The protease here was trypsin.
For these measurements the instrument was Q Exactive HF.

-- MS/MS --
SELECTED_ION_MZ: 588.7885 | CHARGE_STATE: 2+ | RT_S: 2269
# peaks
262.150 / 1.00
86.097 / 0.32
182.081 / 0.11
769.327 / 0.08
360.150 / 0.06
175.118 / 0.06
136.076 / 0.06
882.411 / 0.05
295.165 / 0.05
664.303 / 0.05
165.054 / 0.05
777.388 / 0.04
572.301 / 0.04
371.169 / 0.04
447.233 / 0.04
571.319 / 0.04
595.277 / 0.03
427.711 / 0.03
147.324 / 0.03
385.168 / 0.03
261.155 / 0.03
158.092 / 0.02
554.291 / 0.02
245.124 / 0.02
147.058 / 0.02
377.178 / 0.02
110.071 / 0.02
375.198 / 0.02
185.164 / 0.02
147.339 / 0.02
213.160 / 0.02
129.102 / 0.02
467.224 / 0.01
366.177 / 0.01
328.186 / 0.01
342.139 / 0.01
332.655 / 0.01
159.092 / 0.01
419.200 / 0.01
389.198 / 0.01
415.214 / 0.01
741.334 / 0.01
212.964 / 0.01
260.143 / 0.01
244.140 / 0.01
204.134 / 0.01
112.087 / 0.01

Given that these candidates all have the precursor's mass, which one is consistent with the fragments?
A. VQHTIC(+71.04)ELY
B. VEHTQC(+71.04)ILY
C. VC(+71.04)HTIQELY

VEHTQC(+71.04)ILY (B).

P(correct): 99%
What each peak is: 86.097 = immonium L/I; 182.081 = y1; 769.327 = b6; 136.076 = immonium Y; 882.411 = b7; 295.165 = y2; 595.277 = b5; 385.168 = b6++; 110.071 = immonium H; 467.224 = b4; 366.177 = b3; 741.334 = a6